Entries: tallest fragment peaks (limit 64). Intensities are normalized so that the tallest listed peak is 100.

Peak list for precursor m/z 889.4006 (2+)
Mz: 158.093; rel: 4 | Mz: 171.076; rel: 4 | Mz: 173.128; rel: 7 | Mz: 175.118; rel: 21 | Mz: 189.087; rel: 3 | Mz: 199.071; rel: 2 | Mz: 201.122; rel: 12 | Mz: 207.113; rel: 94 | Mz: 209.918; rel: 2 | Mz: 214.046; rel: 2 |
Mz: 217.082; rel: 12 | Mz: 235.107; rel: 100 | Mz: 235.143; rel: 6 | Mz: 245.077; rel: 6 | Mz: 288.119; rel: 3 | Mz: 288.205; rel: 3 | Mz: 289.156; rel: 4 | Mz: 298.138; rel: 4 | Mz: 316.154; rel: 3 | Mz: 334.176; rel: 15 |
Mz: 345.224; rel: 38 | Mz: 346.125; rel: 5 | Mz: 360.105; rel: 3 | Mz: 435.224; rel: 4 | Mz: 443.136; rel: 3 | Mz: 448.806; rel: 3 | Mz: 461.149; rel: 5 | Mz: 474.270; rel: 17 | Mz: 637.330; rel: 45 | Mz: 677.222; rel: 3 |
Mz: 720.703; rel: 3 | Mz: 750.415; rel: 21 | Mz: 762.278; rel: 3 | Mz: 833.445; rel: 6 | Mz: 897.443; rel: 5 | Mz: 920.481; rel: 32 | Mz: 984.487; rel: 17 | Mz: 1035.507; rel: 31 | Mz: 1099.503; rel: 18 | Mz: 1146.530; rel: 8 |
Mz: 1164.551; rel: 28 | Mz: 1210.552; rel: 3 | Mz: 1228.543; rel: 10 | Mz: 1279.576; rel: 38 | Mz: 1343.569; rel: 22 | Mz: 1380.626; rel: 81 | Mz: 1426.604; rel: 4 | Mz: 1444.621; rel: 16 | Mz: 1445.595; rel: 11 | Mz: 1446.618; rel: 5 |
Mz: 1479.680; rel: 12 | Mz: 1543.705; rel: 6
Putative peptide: AYVTDEDSM(+15.99)IYEGIR
Confidence: 99%
Mods: oxidation on M9; Elemental formula: C76H116N18O29S; Theoretical neutral mass: 1776.7876 Da; Matched intensity: 90%; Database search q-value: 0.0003; Protein: Serine hydrolase BPHL (BPHL, Q86WA6); Taxon: Homo sapiens; Precursor neutral mass: 1776.787 Da; Cleavage: one end was not made by the enzyme; Order not fixed by the main ion series: A1-Y2
Ions assigned: y1-NH3 158.093, int VT-CO 173.128, y1 175.118, int TD-CO 189.087, int TD-H2O 199.071, int VT 201.122, a2 207.113, int TD 217.082, b2 235.107, int DE 245.077, y2 288.205, b3 334.176, y3 345.224, int TDE 346.125, int DED 360.105, b4 435.224, int TDED 461.149, y4 474.270, y5 637.330, y6 750.415, y7 897.443, y8-CH4SO 920.481, y8 984.487, y9-CH4SO 1035.507, y9 1099.503, y10-CH4SO 1164.551, y10-H2O 1210.552, y10 1228.543, y11-CH4SO 1279.576, y11 1343.569, y12-CH4SO 1380.626, y12-H2O 1426.604, y12 1444.621, y13 1543.705

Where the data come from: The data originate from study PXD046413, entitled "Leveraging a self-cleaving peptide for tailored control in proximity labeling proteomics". Source organism: Homo sapiens. The sample: material: cells; extract: streptavidin pull-down of biotinylated proteins. Peptides were generated by digestion with trypsin. Acquired on Q Exactive HF. Note that fragments of known charge are reported as if singly charged.